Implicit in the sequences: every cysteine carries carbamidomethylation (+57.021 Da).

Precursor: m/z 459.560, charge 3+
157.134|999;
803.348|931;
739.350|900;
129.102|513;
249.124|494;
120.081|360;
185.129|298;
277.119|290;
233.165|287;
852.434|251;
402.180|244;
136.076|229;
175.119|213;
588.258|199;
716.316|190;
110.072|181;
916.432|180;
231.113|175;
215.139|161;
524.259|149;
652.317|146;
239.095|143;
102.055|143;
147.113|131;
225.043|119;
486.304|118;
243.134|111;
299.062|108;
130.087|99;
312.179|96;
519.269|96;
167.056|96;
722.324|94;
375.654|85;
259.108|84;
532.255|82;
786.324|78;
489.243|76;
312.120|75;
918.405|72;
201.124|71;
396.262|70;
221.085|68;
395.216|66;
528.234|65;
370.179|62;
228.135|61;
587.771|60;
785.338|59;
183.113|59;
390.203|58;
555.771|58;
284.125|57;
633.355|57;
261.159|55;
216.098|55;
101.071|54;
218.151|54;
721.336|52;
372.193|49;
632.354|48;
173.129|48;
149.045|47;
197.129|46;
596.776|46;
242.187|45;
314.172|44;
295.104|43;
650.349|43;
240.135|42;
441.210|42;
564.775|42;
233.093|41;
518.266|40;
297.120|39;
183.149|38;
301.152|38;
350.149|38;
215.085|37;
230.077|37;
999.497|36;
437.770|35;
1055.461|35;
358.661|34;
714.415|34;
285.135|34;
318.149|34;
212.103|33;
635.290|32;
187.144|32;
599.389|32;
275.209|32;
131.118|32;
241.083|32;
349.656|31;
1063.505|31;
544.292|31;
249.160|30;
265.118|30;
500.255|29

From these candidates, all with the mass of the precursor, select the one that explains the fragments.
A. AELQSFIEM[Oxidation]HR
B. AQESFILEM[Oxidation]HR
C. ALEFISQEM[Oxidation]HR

It's C: ALEFISQEM[Oxidation]HR. Matched b and y fragment ions: 6 for A, 3 for B and 13 for C.

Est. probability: 0.99
Annotated peaks:
175.119,y1
312.179,y2
588.258,y4
716.316,y5
358.661,y5^2
803.348,y6
402.180,y6^2
916.432,y7
1063.505,y8
532.255,y8^2
596.776,y9^2
185.129,b2
314.172,b3
395.216,y3-64
441.210,y3-18
524.259,y4-64
652.317,y5-64
349.656,y5-18^2
350.149,y5-17^2
739.350,y6-64
785.338,y6-18
786.324,y6-17
370.179,y6-64^2
852.434,y7-64
999.497,y8-64
500.255,y8-64^2
564.775,y9-64^2
587.771,y9-18^2
157.134,a2
372.193,internal LEF-18
390.203,internal LEF
101.071,imm Q
102.055,imm E
110.072,imm H
120.081,imm F